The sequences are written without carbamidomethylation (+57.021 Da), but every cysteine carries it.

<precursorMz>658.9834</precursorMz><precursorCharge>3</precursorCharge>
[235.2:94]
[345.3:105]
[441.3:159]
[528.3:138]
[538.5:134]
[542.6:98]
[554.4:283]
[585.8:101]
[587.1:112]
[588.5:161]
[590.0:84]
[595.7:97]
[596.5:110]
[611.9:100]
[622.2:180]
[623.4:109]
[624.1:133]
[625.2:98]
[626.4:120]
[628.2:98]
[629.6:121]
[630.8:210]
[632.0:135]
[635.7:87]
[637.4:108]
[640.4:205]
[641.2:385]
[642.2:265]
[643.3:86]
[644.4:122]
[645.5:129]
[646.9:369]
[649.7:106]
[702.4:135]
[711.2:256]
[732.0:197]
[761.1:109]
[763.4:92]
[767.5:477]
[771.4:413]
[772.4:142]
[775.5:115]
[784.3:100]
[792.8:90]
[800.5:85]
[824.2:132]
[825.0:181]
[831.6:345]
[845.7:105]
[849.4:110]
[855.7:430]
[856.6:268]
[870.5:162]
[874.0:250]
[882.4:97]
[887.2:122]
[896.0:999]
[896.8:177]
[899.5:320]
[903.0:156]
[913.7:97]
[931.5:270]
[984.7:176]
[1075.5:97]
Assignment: LAEQAERYDDMVLYMK [99%]
PTMs: none; Elemental formula: C86H135N21O28S2; Monoisotopic mass: 1973.9227 Da; Precursor mass error: +2.9 ppm; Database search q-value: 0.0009
Fragment matches: 441.3: y3, 554.4: y4, 784.3: y6, 899.5: y7, 732.0: y11²⁺, 767.5: y12²⁺, 831.6: y13²⁺, 896.0: y14²⁺, 931.5: y15²⁺, 596.5: b10²⁺, 849.4: b14²⁺

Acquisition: Conditions of this sample: organism: Thraustochytrium sp; strain: ATCC 26185; material: cells; treatment: NaCl 0 g/L. Digest: trypsin. Fragment ions were generated by CID. Expect fragment mass errors of up to 0.5 m/z.